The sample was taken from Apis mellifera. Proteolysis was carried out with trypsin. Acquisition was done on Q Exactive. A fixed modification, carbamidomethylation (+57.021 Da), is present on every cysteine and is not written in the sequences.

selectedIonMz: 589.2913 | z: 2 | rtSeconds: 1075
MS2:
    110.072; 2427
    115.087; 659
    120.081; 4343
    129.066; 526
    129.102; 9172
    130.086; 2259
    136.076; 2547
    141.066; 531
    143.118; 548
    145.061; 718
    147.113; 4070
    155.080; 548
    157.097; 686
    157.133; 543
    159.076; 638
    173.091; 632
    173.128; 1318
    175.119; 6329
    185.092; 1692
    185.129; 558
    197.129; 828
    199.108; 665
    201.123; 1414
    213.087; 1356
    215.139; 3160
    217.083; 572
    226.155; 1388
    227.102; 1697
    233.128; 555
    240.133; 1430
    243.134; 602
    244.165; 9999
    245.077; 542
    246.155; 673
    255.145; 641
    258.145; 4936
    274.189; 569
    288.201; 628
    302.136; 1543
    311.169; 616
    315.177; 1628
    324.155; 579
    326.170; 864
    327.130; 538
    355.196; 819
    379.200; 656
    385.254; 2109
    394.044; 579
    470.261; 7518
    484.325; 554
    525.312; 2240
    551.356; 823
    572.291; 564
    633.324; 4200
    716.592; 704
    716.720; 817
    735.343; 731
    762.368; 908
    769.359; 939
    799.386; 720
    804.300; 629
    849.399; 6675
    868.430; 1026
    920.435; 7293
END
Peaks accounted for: 147.113 is y1 +K, 244.165 is y2 +P, 470.261 is y4 +PE, 633.324 is y5 +Y, 762.368 is y6 +E, 849.399 is y7 +S, 920.435 is y8 +A, 145.061 is b2 +SG, 258.145 is b3 +L, 129.102 is y1-H2O, 130.086 is y1-NH3, 226.155 is y2-H2O, 355.196 is y3-H2O, 240.133 is b3-H2O, 311.169 is b4-H2O, 141.066 is AS-H2O internal, 157.133 is LA-CO internal, 159.076 is AS internal, 185.129 is LA internal, 199.108 is PE-CO internal, 217.083 is SE internal, 227.102 is PE internal, 324.155 is PEP internal, 136.076 is Imm-Y
ID: SGLASEYPEPK (confident)
Modifications: none; Formula: C52H80N12O19; Bond coverage: 8 of 10; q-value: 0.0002; From protein: Malic enzyme (409682, A0A7M7GSY6); Protein's organism: Apis mellifera; Residues whose order the peaks leave open: S1-G2, P8-E9